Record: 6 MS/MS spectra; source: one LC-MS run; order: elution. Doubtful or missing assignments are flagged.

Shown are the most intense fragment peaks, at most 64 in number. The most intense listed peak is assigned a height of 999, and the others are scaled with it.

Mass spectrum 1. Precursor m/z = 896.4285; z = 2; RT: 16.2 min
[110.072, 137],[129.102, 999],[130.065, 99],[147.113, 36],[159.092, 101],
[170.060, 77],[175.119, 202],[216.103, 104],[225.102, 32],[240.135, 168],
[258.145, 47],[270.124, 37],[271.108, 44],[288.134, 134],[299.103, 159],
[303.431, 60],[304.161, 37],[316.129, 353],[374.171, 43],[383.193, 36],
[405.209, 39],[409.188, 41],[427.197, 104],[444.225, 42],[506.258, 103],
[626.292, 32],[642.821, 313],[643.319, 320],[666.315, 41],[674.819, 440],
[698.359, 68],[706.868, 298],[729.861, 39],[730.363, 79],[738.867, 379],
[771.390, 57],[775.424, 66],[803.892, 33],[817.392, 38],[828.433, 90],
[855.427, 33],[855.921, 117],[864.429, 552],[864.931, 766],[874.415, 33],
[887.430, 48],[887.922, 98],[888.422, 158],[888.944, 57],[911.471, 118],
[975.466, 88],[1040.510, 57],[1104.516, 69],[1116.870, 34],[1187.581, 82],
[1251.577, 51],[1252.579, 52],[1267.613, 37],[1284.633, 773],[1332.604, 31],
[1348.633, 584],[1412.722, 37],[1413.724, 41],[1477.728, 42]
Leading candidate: WEKPFEM(ox)K(cam)HTTER (75%)
Ions assigned:
175.119 → y1+
304.161 → y2+
405.209 → y3+
506.258 → y4+
643.319 → y5+
828.433 → y6+
975.466 → y7+
1104.516 → y8+
1251.577 → y9+
626.292 → y9++
1348.633 → y10+
674.819 → y10++
738.867 → y11++
316.129 → b2+
444.225 → b3+
817.392 → b6+
911.471 → y7-CH4SO+
1040.510 → y8-CH4SO+
1187.581 → y9-CH4SO+
1284.633 → y10-CH4SO+
642.821 → y10-CH4SO++
1412.722 → y11-CH4SO+
706.868 → y11-CH4SO++
729.861 → y11-H2O++
427.197 → b3-NH3+
288.134 → a2+
864.429 → parent-CH4SO++
887.430 → parent-H2O++
887.922 → parent-NH3++
374.171 → internal-PFE
110.072 → imm(H)
159.092 → imm(W)
864.931 → parent-CH4SO++ 13C
888.422 → parent-NH3++ 13C
1252.579 → y9+ 13C
1413.724 → y11-CH4SO+ 13C

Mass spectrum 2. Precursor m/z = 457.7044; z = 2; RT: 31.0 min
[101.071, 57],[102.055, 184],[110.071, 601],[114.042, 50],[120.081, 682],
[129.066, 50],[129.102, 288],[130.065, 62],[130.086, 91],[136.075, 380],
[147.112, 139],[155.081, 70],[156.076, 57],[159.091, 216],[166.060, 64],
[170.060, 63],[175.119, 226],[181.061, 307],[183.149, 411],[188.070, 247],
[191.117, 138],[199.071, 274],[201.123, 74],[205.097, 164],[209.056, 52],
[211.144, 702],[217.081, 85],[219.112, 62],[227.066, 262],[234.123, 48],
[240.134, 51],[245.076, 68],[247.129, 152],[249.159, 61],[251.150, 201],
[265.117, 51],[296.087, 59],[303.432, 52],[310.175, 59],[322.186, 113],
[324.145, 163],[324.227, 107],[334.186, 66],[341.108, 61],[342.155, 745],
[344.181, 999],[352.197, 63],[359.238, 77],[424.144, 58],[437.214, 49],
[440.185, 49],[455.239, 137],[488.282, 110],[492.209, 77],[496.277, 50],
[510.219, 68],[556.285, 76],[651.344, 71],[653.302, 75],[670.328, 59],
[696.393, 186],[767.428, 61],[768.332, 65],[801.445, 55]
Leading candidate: EDNTIHW (99%)
Ions assigned:
205.097 → y1+
342.155 → y2+
455.239 → y3+
556.285 → y4+
670.328 → y5+
245.076 → b2+
324.145 → y2-H2O+
653.302 → y5-NH3+
768.332 → y6-NH3+
227.066 → b2-H2O+
341.108 → b3-H2O+
102.055 → a1+
217.081 → a2+
334.186 → internal-TIH-H2O
352.197 → internal-TIH
110.071 → imm(H)
159.091 → imm(W)

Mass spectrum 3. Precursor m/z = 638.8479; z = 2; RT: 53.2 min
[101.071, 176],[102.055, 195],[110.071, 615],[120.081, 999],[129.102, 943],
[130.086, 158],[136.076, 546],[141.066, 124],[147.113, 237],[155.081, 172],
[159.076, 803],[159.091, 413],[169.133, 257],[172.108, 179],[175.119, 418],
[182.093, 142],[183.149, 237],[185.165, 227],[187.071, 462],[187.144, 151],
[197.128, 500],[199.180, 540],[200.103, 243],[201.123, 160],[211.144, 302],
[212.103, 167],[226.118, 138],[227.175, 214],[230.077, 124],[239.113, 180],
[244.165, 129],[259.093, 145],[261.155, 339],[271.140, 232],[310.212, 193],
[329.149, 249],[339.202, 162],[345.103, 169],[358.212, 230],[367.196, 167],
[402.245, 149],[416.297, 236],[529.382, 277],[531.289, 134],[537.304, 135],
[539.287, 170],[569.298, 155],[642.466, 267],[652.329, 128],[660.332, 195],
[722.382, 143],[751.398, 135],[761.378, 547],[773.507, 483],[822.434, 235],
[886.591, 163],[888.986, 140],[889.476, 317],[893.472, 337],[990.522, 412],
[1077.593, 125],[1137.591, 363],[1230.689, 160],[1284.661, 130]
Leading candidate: QAALAAVDYINK (99%)
Ions assigned:
147.113 → y1+
261.155 → y2+
537.304 → y4+
652.329 → y5+
751.398 → y6+
822.434 → y7+
893.472 → y8+
1077.593 → y10+
200.103 → b2+
271.140 → b3+
129.102 → y1-H2O+
130.086 → y1-NH3+
182.093 → b2-H2O+
367.196 → b4-NH3+
722.382 → b8-H2O+
101.071 → a1+
172.108 → a2+
136.076 → imm(Y)

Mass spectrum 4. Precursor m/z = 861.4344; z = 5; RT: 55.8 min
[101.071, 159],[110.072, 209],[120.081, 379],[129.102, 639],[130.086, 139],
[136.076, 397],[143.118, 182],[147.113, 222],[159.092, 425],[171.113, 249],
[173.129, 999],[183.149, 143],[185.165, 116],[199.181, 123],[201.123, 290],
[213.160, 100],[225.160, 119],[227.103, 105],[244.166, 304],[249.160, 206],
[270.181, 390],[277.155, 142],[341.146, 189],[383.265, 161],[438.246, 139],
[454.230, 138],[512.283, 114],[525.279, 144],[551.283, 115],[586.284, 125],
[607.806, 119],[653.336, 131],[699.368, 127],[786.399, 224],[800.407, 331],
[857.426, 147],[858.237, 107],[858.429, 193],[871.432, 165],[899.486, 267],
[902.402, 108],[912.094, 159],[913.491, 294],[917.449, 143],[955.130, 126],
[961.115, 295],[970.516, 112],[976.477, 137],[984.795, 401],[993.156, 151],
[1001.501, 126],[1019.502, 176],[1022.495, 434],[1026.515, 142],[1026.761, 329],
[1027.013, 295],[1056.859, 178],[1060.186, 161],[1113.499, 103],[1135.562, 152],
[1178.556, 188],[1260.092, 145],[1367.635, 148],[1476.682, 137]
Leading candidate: TVGGKEDVIWELLNHAQEHFGKDK(cam)PDNFQLFQSPHGK (10%); TVGGKEDVIWELLNHAQEHFGK(cam)DKPDNFQLFQSPHGK (10%); TVGGKEDVIWELLNH(cam)AQEHFGKDKPDNFQLFQSPHGK (10%); TVGGKEDVIWELLNHAQEH(cam)FGKDKPDNFQLFQSPHGK (10%)
Same sequence; the site is what is uncertain.
Ions assigned for the first candidate:
147.113 → y1+
438.246 → y4+
525.279 → y5+
653.336 → y6+
800.407 → y7+
913.491 → y8+
871.432 → y22+++
955.130 → y24+++
1135.562 → y28+++
201.123 → b2+
786.399 → b8+
899.486 → b9+
607.806 → b11++
129.102 → y1-H2O+
130.086 → y1-NH3+
1001.501 → b18-H2O++
173.129 → a2+
101.071 → imm(Q)
110.072 → imm(H)
120.081 → imm(F)
159.092 → imm(W)

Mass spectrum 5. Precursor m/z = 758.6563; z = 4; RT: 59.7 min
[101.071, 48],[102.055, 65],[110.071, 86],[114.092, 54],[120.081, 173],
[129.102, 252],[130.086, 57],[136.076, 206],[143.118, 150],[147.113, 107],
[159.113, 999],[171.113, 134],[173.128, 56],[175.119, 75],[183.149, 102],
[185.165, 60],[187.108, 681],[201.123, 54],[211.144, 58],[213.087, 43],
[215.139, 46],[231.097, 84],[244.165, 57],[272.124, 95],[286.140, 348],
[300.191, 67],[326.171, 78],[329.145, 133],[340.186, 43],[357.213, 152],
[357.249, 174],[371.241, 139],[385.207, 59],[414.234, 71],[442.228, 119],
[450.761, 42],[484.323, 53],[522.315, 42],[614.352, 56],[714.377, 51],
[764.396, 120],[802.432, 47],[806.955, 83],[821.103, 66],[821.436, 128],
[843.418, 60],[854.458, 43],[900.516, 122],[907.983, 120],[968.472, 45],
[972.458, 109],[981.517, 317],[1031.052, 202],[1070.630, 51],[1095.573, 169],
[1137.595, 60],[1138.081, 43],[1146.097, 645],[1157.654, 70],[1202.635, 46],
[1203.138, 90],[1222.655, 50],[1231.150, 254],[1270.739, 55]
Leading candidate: SVLGDVGITEVFSDRADLSGITK(cam)EQPLK (70%)
Ions assigned:
147.113 → y1+
357.249 → y3+
614.352 → y5+
900.516 → y7+
450.761 → y7++
1070.630 → y9+
1157.654 → y10+
1270.739 → y11+
806.955 → y14++
907.983 → y16++
981.517 → y17++
1031.052 → y18++
1095.573 → y19++
1146.097 → y20++
764.396 → y20+++
1202.635 → y21++
1231.150 → y22++
821.103 → y22+++
187.108 → b2+
300.191 → b3+
357.213 → b4+
129.102 → y1-H2O+
130.086 → y1-NH3+
1137.595 → y20-NH3++
159.113 → a2+
143.118 → internal-LG-CO
171.113 → internal-LG
173.128 → internal-LS-CO
183.149 → internal-PL-CO
201.123 → internal-LS
211.144 → internal-PL
213.087 → internal-TE-H2O
215.139 → internal-IT
231.097 → internal-TE
272.124 → internal-GDV
286.140 → internal-LGD
329.145 → internal-GDVG
385.207 → internal-VLGD
101.071 → imm(Q)
102.055 → imm(E)
120.081 → imm(F)
821.436 → y22+++ 13C
1203.138 → y21++ 13C

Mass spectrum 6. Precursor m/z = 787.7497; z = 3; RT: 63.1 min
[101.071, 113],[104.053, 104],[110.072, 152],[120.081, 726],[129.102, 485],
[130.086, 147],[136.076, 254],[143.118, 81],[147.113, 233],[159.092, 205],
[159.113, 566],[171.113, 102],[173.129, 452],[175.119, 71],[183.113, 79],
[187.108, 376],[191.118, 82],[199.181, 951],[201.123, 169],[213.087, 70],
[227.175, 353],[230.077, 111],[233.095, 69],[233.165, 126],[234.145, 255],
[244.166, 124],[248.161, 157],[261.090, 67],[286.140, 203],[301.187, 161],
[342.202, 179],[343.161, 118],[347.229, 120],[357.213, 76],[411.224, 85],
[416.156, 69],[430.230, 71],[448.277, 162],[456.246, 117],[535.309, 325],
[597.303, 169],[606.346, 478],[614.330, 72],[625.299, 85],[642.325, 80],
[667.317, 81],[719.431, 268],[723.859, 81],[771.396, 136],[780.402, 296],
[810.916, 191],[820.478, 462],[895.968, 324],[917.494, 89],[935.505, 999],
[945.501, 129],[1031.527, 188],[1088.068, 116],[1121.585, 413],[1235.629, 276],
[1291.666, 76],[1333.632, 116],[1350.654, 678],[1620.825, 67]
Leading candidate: SVLGDVGITEVFSD(-h2o)RADLSGITK (10%); SVLGDVGITEVFSDRAD(-h2o)LSGITK (10%); SVLGDVGITEVFS(-h2o)DRADLSGITK (5%); SVLGDVGITEVFSDRADLS(-h2o)GITK (5%)
Same sequence; the site is what is uncertain.
Ions assigned for the first candidate:
147.113 → y1+
248.161 → y2+
1291.666 → y12+
1620.825 → y15+
810.916 → y15++
895.968 → y17++
945.501 → y18++
1031.527 → y20++
1088.068 → y21++
187.108 → b2+
357.213 → b4+
129.102 → y1-H2O+
130.086 → y1-NH3+
201.123 → y4-NH3++
159.113 → a2+
286.140 → internal-LGD
120.081 → imm(F)

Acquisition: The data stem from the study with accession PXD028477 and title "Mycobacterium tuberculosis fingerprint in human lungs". The study's record names Homo sapiens and Mycobacterium tuberculosis H37Rv. Recorded for this sample: material: exhaled breath condensate; extract: total protein, trypsin digest. The protease here was trypsin. Analysis was carried out on Q Exactive HF-X.